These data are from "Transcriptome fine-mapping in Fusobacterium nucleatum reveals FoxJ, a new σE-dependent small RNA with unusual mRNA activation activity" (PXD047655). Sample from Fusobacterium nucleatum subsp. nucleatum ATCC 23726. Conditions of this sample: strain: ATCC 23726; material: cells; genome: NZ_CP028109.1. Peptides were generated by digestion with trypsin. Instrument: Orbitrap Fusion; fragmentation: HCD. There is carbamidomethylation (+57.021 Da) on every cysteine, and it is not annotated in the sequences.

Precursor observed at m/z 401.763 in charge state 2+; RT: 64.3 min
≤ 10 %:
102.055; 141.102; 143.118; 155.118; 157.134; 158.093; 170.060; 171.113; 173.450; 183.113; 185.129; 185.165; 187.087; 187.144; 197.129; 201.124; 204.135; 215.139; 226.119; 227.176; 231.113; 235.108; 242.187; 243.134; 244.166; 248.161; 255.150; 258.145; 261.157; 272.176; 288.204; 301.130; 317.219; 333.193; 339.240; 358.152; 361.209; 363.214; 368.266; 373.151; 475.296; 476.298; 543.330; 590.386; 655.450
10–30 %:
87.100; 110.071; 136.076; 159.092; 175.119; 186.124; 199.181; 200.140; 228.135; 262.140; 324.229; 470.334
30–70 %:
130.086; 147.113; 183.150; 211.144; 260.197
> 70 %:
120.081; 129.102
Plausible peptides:
  FGKPIIK	0.85
Calculated mass: 801.5113 Da; Cleavages seen: 4 of 6; From protein: Acyl-CoA dehydrogenase, C-terminal domain protein (acdA, D5REL3); Neutral mass: 801.511 Da; Residues the ladder does not order: G2-K3, P4-I5
Ion assignments:
120.081 immonium F
129.102 y(1)-H2O
130.086 y(1)-NH3
147.113 y(1)
187.087 b(2)-H2O
242.187 y(2)-H2O
260.197 y(2)
324.229 PII internal
333.193 b(3)
339.240 KPI internal
470.334 y(4)
543.330 b(5)
655.450 y(6)